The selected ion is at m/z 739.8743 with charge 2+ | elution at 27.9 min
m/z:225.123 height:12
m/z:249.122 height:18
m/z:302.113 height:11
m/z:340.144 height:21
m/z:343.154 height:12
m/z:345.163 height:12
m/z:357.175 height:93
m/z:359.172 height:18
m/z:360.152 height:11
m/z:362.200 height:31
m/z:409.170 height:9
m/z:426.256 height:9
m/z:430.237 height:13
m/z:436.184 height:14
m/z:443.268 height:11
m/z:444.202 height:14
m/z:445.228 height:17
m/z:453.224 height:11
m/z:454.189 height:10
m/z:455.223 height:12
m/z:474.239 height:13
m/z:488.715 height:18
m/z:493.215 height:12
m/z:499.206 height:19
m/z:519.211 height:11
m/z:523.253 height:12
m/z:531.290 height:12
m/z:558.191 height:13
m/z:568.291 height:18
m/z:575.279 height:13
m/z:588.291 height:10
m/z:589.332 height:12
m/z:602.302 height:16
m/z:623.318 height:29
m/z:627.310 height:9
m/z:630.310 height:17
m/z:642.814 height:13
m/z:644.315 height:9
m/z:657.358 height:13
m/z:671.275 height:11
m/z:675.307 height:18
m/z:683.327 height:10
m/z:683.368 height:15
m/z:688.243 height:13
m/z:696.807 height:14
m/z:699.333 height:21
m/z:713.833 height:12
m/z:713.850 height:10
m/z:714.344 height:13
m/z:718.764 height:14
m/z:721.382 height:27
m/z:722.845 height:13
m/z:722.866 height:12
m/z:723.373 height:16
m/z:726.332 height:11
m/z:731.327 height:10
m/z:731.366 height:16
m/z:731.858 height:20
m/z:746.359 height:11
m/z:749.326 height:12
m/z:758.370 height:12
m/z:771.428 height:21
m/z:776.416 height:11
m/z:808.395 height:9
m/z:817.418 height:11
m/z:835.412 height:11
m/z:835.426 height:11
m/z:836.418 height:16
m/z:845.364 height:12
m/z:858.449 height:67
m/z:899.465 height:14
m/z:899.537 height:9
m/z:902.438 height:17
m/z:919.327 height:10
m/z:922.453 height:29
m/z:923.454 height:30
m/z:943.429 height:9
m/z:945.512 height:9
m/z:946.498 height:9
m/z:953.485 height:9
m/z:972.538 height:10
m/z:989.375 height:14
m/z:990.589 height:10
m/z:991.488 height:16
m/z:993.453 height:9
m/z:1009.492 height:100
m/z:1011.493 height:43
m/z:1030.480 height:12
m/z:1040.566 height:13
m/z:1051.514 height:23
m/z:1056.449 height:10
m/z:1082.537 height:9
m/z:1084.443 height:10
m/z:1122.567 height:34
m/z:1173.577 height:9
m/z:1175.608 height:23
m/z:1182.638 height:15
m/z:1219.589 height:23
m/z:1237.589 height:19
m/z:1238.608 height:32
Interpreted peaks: y3 (362.200); y6 (721.382); y7 (835.426); y8 (922.453); y9 (1009.492); y10 (1122.567); y11 (1237.589); y12²⁺ (683.327); b3 (357.175); b6 (644.315); b7 (758.370); y7-CH4SO (771.428); y7-H2O (817.418); y8-NH3²⁺ (453.224); y9-H2O (991.488); y11-H2O (1219.589); b2-NH3 (225.123); b3-NH3 (340.144); b9-NH3 (953.485); p-NH3²⁺ (731.366); int QDLS (444.202); y8 M+1 (923.454)
ID: LQDLSSNVLM(+15.99)TNK (prob. 0.99)
Molecular formula: C61H107N17O23S; Theoretical neutral mass: 1477.7446 Da; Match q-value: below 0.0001; Neutral mass: 1477.734 Da; Residues the ladder does not order: V8-M10, T11-K13

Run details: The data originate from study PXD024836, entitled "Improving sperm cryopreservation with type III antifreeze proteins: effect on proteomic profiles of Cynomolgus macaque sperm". Experimental condition: organism: Macaca fascicularis; material: sperm. The protease here was trypsin. Source instrument: timsTOF Pro.